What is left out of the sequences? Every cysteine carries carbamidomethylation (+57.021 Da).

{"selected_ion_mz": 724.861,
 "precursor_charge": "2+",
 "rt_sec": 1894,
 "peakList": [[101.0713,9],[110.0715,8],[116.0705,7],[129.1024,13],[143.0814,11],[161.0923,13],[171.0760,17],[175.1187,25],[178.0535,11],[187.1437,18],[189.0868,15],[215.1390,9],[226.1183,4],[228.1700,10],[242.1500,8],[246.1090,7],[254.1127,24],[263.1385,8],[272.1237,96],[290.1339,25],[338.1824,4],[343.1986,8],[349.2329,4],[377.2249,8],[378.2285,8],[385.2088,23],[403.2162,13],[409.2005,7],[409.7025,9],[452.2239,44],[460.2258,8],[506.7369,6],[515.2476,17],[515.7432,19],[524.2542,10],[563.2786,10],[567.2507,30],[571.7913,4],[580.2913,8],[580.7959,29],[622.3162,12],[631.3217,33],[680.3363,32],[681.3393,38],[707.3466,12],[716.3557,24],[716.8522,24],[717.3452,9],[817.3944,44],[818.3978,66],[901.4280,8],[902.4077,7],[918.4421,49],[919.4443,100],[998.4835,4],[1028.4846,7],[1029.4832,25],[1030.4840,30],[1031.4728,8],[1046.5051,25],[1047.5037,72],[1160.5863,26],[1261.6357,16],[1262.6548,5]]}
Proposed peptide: STTLQTHLDNYR
Posterior probability: 0.99
Modifications: none; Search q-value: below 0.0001; Residues the ladder does not order: none
Marked peaks: 272.1237: b3-H2O, 918.4421: y7, 452.2239: y3, 817.3944: y6, 681.3393: y11++, 680.3363: y5, 567.2507: y4, 175.1187: y1, 290.1339: b3, 1046.5051: y8, 385.2088: b4-H2O, 187.1437: internal-TL-CO, 171.0760: b2-H2O, 189.0868: b2, 161.0923: a2, 403.2162: b4, 101.0713: imm(Q), 215.1390: internal-TL, 242.1500: internal-LQ, 580.2913: y9++, 343.1986: internal-TLQ, 110.0715: imm(H), 1028.4846: y8-H2O, 409.2005: y6++, 338.1824: y2

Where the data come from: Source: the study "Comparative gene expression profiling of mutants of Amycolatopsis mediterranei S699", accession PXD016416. Origin (species): Amycolatopsis mediterranei S699. Digestion of the proteins employed trypsin. Spectrometer: Q Exactive.